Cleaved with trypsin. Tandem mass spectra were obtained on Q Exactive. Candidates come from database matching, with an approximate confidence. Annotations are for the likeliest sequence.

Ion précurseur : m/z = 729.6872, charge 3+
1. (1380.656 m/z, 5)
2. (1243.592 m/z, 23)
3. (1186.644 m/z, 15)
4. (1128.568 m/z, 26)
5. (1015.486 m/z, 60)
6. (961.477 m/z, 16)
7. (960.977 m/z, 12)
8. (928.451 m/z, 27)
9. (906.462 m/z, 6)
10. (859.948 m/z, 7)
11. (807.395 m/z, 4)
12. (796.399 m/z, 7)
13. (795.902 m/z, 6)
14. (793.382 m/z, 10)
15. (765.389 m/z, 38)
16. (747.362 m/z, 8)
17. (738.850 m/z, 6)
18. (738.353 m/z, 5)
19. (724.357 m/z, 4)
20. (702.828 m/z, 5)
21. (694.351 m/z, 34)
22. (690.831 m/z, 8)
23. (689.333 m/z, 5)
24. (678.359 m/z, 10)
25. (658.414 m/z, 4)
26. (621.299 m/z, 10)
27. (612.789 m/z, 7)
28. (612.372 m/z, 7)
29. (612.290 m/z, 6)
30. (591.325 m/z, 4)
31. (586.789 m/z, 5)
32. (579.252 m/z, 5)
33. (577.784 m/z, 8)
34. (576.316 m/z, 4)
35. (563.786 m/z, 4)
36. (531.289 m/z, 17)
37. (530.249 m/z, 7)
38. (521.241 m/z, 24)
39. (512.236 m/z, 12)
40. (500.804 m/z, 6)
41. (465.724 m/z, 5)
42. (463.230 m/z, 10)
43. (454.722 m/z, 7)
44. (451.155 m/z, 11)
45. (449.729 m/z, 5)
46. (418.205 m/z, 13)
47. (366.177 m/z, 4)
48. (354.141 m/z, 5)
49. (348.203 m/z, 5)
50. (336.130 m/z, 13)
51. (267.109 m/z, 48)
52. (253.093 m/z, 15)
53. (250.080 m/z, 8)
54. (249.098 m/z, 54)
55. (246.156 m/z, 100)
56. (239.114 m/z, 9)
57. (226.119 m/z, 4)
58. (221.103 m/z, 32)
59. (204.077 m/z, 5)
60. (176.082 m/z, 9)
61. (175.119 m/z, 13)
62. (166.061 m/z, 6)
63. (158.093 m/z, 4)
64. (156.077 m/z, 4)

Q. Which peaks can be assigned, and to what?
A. 158.093 -> y1-17, 175.119 -> y1, 239.114 -> a2, 246.156 -> y2, 249.098 -> b2-18, 253.093 -> int. HD, 267.109 -> b2, 336.130 -> b3-18, 348.203 -> int. PLH, 354.141 -> b3, 366.177 -> int. LHD, 418.205 -> y4, 451.155 -> b4-18, 463.230 -> int. PLHD, 521.241 -> b9-18^2+, 530.249 -> b9^2+, 531.289 -> y5, 576.316 -> int. PLHDI, 577.784 -> b10-18^2+, 579.252 -> b5-18, 586.789 -> b10^2+, 621.299 -> b11-18^2+, 690.831 -> y12^2+, 694.351 -> y6, 702.828 -> b12-18^2+, 738.353 -> b13-18^2+, 738.850 -> b13-18^2+ isotope, 747.362 -> b13^2+, 765.389 -> y7, 795.902 -> y14^2+, 796.399 -> y14^2+ isotope, 807.395 -> b7, 859.948 -> y15^2+, 928.451 -> y8, 960.977 -> y17^2+, 961.477 -> y17^2+ isotope, 1015.486 -> y9, 1128.568 -> y10, 1243.592 -> y11, 1380.656 -> y12

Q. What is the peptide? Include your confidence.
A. EHSDKPLHDISYAYLGDAR (prob. 99%)

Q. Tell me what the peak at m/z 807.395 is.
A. At m/z 807.395 the ion is b7, which denotes the first 7 residues (EHSDKPL), charge 1+.

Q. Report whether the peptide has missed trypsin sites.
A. Zero missed sites.